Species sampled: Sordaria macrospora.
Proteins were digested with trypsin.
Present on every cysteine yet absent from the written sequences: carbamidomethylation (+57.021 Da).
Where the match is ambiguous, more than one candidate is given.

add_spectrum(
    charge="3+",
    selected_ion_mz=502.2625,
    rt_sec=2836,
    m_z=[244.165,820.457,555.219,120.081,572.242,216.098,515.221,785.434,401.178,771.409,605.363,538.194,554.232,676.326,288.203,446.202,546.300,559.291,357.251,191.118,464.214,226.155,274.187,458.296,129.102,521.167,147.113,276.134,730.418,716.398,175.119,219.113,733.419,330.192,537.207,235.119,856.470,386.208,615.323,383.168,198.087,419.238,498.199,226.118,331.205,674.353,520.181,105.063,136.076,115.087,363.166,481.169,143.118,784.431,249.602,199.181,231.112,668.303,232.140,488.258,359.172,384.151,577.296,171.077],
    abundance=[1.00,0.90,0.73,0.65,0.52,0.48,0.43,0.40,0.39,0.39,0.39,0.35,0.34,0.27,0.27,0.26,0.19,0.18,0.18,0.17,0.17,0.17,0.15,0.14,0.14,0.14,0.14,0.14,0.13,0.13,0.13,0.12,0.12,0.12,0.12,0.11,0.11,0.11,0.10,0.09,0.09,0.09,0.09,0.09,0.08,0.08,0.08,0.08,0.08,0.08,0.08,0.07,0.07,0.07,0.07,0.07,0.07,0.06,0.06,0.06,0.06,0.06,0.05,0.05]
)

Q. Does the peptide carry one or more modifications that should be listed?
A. No reportable modification.

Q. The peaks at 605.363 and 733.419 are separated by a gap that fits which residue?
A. The distance between the peaks is 128.056, which fits the residue mass of glutamine (Q), 128.059.

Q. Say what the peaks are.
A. 120.08 (F immonium), 129.10 (y1-H2O), 147.11 (y1), 198.09 (b2-H2O), 216.10 (b2), 226.16 (y2-H2O), 244.17 (y2), 276.13 (int. QF), 357.25 (y3), 363.17 (int. SQF), 383.17 (b4-H2O), 384.15 (b4-NH3), 401.18 (b4), 458.30 (y4), 464.21 (int. SQFT), 498.20 (b5-NH3), 515.22 (b5), 554.23 (b6-H2O), 555.22 (b6-NH3), 572.24 (b6), 605.36 (y5), 668.30 (b7-NH3), 716.40 (y6-NH3), 733.42 (y6), 820.46 (y7)

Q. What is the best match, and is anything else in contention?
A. QSANNGISQFTLPK [99%]

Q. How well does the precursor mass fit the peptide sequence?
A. Calculation gives m/z 502.2633, hence an error of -1.6 ppm.